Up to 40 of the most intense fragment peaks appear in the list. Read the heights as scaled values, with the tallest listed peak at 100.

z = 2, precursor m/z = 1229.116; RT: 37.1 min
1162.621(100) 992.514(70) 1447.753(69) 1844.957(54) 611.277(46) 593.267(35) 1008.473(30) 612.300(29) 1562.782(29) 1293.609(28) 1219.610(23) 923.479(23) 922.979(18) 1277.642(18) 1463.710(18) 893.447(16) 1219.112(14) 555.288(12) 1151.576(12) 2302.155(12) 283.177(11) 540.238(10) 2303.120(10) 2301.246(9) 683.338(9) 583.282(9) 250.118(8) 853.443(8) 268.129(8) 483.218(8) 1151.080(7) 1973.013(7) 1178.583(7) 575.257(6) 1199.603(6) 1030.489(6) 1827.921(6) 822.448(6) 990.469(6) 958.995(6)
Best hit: GARGPTGKP(+15.99)GPKGTSGGDGPPGPPGER
Certainty: less likely, 25%
Alternative assignments: GARGP(+15.99)TGKPGPKGTSGGDGPPGPPGER, less likely, 10%
The peaks do not settle the modification site.
Peaks accounted for for the leading candidate: internal P(+15.99)GP at 268.129, internal GPK at 283.177, y5 at 555.288, y6 at 612.300, b21++ at 923.479, b11 at 992.514, y17 at 1562.782, b21-H2O at 1827.921

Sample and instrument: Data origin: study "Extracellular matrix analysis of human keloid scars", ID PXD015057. Sample organism: Homo sapiens. Conditions of this sample: material: dermis (de-epithelialized skin); extract: 4 M guanidine hydrochloride (integral ECM fraction). The protein sample was treated with trypsin for digestion. MS instrument: Q Exactive.